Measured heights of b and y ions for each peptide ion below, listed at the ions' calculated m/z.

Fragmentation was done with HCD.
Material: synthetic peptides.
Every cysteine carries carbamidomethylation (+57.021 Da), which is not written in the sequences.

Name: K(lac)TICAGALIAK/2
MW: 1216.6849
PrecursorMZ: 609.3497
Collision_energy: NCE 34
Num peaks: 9
147.113 35 y1
218.150 78 y2
302.171 100 b2
331.234 46 y3
415.255 29 b3
444.318 30 y4
515.355 13 y5
572.377 59 y6
643.414 72 y7

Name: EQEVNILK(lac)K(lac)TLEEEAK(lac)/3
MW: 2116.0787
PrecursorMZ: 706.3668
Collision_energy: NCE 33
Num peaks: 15
110.071 33 y1++
258.108 38 b2
419.214 31 y3
486.219 16 b4
546.277 17 y8++
548.256 22 y4
600.262 16 b5
646.335 14 y9++
677.299 52 y5
713.346 28 b6
790.383 35 y6
826.430 22 b7
891.431 100 y7
1091.547 75 y8
1291.663 27 y9

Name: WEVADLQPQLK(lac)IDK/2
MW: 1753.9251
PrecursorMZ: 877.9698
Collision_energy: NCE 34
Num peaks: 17
147.113 12 y1
262.140 12 y2
316.129 79 b2
375.224 10 y3
415.198 13 b3
486.235 4 b4
575.340 25 y4
601.262 8 b5
688.424 16 y5
714.346 2 b6
816.483 5 y6
913.535 100 y7
1041.594 4 y8
1154.678 7 y9
1269.705 17 y10
1340.742 14 y11
1439.810 9 y12

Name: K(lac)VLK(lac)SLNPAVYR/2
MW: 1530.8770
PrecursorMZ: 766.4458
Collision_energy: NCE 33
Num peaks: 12
175.119 74 y1
300.192 100 b2
338.182 36 y2
413.276 54 b3
508.288 8 y4
560.311 7 y9++
605.341 60 y5
719.383 36 y6
832.468 33 y7
919.500 94 y8
1119.616 32 y9
1232.700 46 y10

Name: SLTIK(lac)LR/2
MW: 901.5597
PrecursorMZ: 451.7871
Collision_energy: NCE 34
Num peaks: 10
175.119 17 y1
201.123 20 b2
288.203 12 y2
301.205 2 y4++
302.171 4 b3
415.255 5 b4
488.319 45 y3
601.403 32 y4
702.451 100 y5
815.535 1 y6

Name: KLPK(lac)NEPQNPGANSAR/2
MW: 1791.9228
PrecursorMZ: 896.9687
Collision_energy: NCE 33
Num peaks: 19
175.119 6 y1
242.186 3 b2
333.188 3 y3
447.231 6 y4
518.268 3 y5
539.355 2 b4
575.290 5 y6
672.342 54 y7
776.379 88 y14++
782.441 5 b6
786.385 10 y8
832.921 8 y15++
914.444 3 y9
1011.497 100 y10
1140.539 18 y11
1254.582 44 y12
1454.698 7 y13
1551.751 25 y14
1664.835 3 y15

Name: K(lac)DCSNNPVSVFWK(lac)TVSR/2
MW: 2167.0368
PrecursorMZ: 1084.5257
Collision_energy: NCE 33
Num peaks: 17
175.119 10 y1
262.151 13 y2
316.150 22 b2
361.219 8 y3
462.267 26 y4
662.383 22 y5
689.380 1 y11++
803.423 1 y13++
848.462 29 y6
995.531 58 y7
1094.599 23 y8
1181.631 59 y9
1280.700 11 y10
1377.753 100 y11
1491.795 18 y12
1605.838 6 y13
1692.870 6 y14

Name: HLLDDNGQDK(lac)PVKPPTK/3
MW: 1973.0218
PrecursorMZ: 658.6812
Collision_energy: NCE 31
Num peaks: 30
147.113 27 y1
240.134 3 b4++
248.160 5 y2
251.150 63 b2
345.213 8 y3
364.234 18 b3
383.180 13 b7++
383.745 14 y7++
442.266 87 y4
479.261 8 b4
483.803 19 y8++
504.723 1 b9++
541.316 2 y9++
570.361 13 y5
594.288 8 b5
653.307 1 b11++
669.429 8 y6
708.331 7 b6
765.353 14 b7
766.482 100 y7
805.905 1 y14++
862.447 15 y15++
893.411 8 b8
918.989 2 y16++
966.598 4 y8
1008.438 37 b9
1081.625 11 y9
1208.554 9 b10
1404.675 1 b12
1532.770 1 b13

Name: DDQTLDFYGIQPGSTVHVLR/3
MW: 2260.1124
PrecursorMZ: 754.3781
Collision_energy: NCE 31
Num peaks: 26
175.119 61 y1
231.061 17 b2
288.203 58 y2
359.120 17 b3
362.727 1 y6++
387.271 7 y3
434.754 4 y8++
460.167 24 b4
524.330 8 y4
573.251 1 b5
623.399 12 y5
688.278 1 b6
713.894 7 y13++
724.446 2 y6
835.347 3 b7
844.941 3 y15++
868.500 7 y8
901.483 3 y16++
965.553 100 y9
1016.037 3 y18++
1055.432 4 b9
1093.611 31 y10
1206.695 3 y11
1263.717 17 y12
1426.780 7 y13
1537.681 1 b14

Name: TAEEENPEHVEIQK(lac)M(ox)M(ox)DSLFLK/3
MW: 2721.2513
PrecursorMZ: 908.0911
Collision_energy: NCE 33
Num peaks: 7
147.113 89 y1
173.092 100 b2
260.197 39 y2
302.135 20 b3
407.265 22 y3
729.373 16 y11++
1016.479 21 y8